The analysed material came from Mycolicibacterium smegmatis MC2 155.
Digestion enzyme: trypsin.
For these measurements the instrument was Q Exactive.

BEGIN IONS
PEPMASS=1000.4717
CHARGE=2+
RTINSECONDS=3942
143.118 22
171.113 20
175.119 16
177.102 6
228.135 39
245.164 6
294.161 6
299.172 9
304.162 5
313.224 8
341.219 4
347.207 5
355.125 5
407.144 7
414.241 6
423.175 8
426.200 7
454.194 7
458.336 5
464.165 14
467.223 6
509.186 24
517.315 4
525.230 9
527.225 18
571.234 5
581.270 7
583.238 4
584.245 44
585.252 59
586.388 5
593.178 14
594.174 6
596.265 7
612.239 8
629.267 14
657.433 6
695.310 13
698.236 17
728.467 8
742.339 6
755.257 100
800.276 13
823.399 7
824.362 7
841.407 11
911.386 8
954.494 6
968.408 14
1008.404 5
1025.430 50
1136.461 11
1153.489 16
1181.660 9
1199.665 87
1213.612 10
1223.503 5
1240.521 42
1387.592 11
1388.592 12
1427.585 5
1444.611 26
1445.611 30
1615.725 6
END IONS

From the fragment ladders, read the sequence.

Precursor m/z 1000.4717 at 2+ works out to 1998.929 Da neutral mass.

Start at 19.018 (water plus a proton) and follow the y series from the C-terminus:
y1 175.119: +156.101 = R
y2 304.162: +129.043 = E
y3 467.223: +163.061 = Y
y4 581.270: +114.047 = N
y5 695.310: +114.040 = N
y6 824.362: +129.052 = E
y7 911.386: +87.024 = S
y8 968.408: +57.022 = G
y9 1025.430: +57.022 = G
y10 1153.489: +128.059 = Q
y11 1240.521: +87.032 = S
y12 1387.592: +147.071 = F
y13 1444.611: +57.019 = G
MH+ - last y ion: 555.33 = a stretch of undetermined residues

From these steps alone: [gap 555.33]GFSQGGSENNYER.

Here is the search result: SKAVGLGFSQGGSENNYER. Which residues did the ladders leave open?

SKAVGL weighs 555.338, for the gap of 555.33.
Whole peptide: calculated 1998.940 Da, measured 1998.929.

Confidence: 0.90
Explained peaks:
y1	175.12
internal-AVG	228.14
y2	304.16
internal-AVGL	341.22
y3	467.22
y4	581.27
y5	695.31
y6	824.36
y7	911.39
y8	968.41
y9-NH3	1008.40
y9	1025.43
y10-NH3	1136.46
y10	1153.49
y11-NH3	1223.50
y11	1240.52
y12	1387.59
y12 13C	1388.59
y13-NH3	1427.59
y13	1444.61
y13 13C	1445.61